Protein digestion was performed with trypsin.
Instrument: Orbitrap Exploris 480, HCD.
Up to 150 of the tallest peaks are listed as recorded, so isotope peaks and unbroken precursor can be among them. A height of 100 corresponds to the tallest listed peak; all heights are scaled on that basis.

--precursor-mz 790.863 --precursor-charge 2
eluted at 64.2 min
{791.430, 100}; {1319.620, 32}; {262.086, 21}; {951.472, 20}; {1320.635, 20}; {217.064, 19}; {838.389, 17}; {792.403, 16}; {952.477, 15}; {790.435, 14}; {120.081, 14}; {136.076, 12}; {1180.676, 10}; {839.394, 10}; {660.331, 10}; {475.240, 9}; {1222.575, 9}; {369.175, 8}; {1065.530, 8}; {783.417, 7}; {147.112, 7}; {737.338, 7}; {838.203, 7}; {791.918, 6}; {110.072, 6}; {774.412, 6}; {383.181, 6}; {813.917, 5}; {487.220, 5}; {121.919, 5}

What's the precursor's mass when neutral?
A neutral mass of 1579.711 Da follows from (m/z − 1.00728) × 2.

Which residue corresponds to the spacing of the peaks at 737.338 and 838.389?
The gap amounts to 101.051; the matching residue is threonine (T) at residue mass 101.048.

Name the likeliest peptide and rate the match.
M[+15.9949]NPGDVITFDNWR 0.99

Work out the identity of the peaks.
475.240 y3, 737.338 y5, 838.389 y6, 951.472 y7, 1222.575 y10, 1319.620 y11, 660.331 y11^2, 262.086 b2, 369.175 PGDV internal, 120.081 imm(F), 839.394 y6 iso1, 952.477 y7 iso1

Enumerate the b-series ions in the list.
b2.

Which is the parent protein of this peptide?
Gamma-butyrobetaine dioxygenase (BBOX1, O75936), residues 332 to 344.